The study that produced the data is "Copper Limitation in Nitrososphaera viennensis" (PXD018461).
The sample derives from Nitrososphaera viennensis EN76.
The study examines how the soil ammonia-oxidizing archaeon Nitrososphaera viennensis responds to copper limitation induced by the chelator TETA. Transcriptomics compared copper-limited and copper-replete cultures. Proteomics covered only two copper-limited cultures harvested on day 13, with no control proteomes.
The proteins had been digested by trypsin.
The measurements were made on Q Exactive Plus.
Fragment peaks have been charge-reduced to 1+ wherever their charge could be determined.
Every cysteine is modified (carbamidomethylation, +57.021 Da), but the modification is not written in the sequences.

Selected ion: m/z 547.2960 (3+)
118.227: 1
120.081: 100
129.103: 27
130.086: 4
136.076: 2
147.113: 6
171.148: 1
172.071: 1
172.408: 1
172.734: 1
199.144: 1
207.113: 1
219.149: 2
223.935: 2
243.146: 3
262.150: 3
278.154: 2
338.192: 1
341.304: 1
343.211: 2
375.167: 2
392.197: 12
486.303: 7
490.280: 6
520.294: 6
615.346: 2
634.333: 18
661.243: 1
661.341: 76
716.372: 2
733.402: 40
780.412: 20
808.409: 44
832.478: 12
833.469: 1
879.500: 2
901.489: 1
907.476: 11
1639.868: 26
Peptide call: RVSFGNFVVNKNMK (high)
Mods: none; Elemental formula: C73H118N22O19S; Precursor mass error: -0.2 ppm; Intensity explained: 93%; Cleavages seen: 10 of 13; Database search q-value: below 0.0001; Measured neutral mass: 1638.866 Da; Stretches of unproven order: R1-S3, G5-N6
Interpreted peaks:
  120.081 b2-NH3 2+
  129.103 y1-H2O
  130.086 y1-NH3
  147.113 y1
  171.148 internal VV-CO
  172.071 internal GN
  199.144 internal VV
  243.146 internal NK
  278.154 y2
  343.211 b3
  375.167 y3-NH3
  392.197 y3
  490.280 b4
  520.294 y4
  634.333 y5
  661.341 b6
  716.372 y6-NH3
  733.402 y6
  780.412 a7
  808.409 b7
  832.478 y7
  907.476 b8
  1639.868 parent